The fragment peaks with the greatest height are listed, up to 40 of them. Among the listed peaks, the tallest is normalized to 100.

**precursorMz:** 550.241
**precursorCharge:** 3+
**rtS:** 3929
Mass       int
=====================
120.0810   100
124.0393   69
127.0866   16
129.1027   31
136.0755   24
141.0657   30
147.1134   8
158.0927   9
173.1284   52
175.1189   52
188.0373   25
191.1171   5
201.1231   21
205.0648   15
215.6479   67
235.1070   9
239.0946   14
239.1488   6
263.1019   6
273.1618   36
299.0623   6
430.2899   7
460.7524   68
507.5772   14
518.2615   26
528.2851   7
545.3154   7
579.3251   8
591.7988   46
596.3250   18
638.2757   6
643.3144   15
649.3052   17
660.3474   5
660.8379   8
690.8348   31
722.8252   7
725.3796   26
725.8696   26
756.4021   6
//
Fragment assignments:
m/z 175.1189: y1
m/z 430.2899: y3
m/z 215.6479: y3++
m/z 545.3154: y4
m/z 273.1618: y4++
m/z 660.3474: y5
m/z 460.7524: y7++
m/z 518.2615: y8++
m/z 591.7988: y9++
m/z 649.3052: y10++
m/z 722.8252: y11++
m/z 205.0648: b2
m/z 158.0927: y1-NH3
m/z 528.2851: y4-NH3
m/z 643.3144: y5-NH3
m/z 756.4021: y6-NH3
m/z 690.8348: y11-CH4SO++
m/z 141.0657: b2-CH4SO
m/z 235.1070: int DF-CO
m/z 263.1019: int DF
m/z 120.0810: imm(F)
Best hit: GM(ox)M(ox)DFDFLDDVRR
Estimated confidence: firm
Molecular formula: C69H105N19O24S2; Calculated mass: 1647.7021 Da; Share of listed intensity explained: 60%; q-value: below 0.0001; Protein match: Signal peptidase complex catalytic subunit SEC11 (DPMN_089316, A0A9D4QXB6); Residues the ladder does not order: G1-M2, F7-L8, V11-R12

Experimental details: The specimen is from Dreissena polymorpha. The peptides result from digestion with trypsin. Analysis was carried out on Q Exactive HF.